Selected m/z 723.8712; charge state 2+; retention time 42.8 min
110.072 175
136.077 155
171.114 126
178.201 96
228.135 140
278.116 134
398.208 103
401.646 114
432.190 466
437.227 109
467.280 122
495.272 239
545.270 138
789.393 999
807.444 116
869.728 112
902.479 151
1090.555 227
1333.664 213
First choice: IGGESTLPFLHFE (confidence 99%)
Explained intensity: 73% | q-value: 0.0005
Peak assignments: y6 at 789.393, y3 at 432.190, internal PFLH at 495.272, y9 at 1090.555, y12 at 1333.664, Imm-H at 110.072, b9 at 902.479, b3 at 228.135, y4 at 545.270, b2 at 171.114

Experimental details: Species: Desulfofundulus sp. TPOSR. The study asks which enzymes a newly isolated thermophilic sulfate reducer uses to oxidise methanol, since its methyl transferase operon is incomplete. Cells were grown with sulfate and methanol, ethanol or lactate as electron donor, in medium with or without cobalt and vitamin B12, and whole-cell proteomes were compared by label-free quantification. Sample details: strain: TPOSR (DSM 110707); genome: GCF_011393055.1; material: cells; treatment: methanol (20 mM) as electron donor; time: mid-exponential phase. Proteins were digested with trypsin. These are HCD spectra acquired on Orbitrap Exploris 480.